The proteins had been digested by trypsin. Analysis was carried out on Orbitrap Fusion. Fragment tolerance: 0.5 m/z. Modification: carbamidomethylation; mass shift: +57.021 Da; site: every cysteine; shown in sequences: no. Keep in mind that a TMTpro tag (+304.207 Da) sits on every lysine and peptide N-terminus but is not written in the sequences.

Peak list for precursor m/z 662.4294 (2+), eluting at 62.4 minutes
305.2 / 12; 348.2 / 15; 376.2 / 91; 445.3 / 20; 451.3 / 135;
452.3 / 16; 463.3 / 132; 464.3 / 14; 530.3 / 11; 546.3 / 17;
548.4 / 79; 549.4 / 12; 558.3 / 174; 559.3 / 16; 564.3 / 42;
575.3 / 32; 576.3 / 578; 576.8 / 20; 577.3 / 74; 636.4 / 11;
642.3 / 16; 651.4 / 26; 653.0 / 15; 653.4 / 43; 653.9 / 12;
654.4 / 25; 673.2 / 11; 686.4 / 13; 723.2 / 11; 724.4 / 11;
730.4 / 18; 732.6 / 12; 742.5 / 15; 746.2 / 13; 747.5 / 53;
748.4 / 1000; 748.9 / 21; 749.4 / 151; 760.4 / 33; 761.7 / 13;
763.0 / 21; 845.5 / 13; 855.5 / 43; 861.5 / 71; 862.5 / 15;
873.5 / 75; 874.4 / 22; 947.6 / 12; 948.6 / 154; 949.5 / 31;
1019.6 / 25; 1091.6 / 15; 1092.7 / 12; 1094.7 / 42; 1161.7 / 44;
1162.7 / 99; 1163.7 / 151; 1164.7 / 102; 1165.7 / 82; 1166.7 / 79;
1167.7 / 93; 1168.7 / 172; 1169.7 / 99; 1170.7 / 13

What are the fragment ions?
- y1 +K, 451.3
- y2 +I, 564.3
- y3 +S, 651.4
- y4 +P, 748.4
- y5 +I, 861.5
- y6 +S, 948.6
- b1 +A, 376.2
- b2 +S, 463.3
- b3 +I, 576.3
- b5 +PS, 760.4
- b6 +I, 873.5
- b3-18, 558.3
- b6-18, 855.5
- a3, 548.4
- prec-18^2+, 653.4
- y1 13C, 452.3
- b2 13C, 464.3
- b3-18 13C, 559.3
- y5 13C, 862.5
- b6 13C, 874.4
- y6 13C, 949.5

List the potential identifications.
ASIPSIK (0.99)